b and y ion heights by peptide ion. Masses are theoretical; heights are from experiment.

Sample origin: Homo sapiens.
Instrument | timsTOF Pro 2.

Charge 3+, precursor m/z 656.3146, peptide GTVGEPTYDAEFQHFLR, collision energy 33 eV
424.232; 95% y6++
444.209; 62% b5
572.330; 61% y4
663.317; 65% y10++
700.389; 54% y5
713.841; 86% y11++
762.367; 73% y12++
766.836; 64% b14++
826.889; 83% y13++
847.457; 40% y6
855.400; 72% y14++
976.500; 74% y7
1047.537; 44% y8
1162.564; 11% y9
1325.627; 59% y10
1426.675; 100% y11

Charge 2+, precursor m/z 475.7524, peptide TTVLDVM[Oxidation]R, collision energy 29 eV
421.223; 47% y3
536.250; 62% y4
649.334; 78% y5
748.402; 100% y6
849.450; 67% y7

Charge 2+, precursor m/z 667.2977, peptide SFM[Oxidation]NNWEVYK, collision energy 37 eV
235.108; 20% b2
310.176; 34% y2
382.143; 15% b3
409.245; 33% y3
496.186; 14% b4
538.287; 31% y4
610.229; 26% b5
724.366; 45% y5
796.308; 14% b6
838.409; 53% y6
925.351; 20% b7
952.452; 67% y7
1024.419; 14% b8
1099.488; 100% y8
1187.483; 16% b9

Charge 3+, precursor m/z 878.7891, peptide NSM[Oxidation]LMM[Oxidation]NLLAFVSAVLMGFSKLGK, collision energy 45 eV
349.118; 43% b3
490.784; 100% y9++
593.242; 38% b5
679.414; 72% y6
736.435; 54% y7
742.421; 65% y14++
867.476; 38% y8
980.560; 51% y9
1021.562; 58% y19++
1079.628; 28% y10
1080.489; 64% b9
1143.625; 52% y21++
1150.665; 44% y11
1151.526; 31% b10
1217.142; 28% y22++
1237.697; 29% y12

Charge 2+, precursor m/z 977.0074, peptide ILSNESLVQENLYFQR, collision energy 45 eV
227.175; 60% b2
314.207; 17% b3
450.246; 59% y3
557.293; 40% b5
613.309; 68% y4
644.325; 40% b6
726.393; 62% y5
757.409; 100% b7
840.436; 65% y6
856.477; 57% b8
969.479; 58% y7
984.536; 48% b9
1097.537; 64% y8
1113.579; 49% b10
1196.606; 8% y9
1227.622; 24% b11
1309.690; 24% y10
1396.722; 41% y11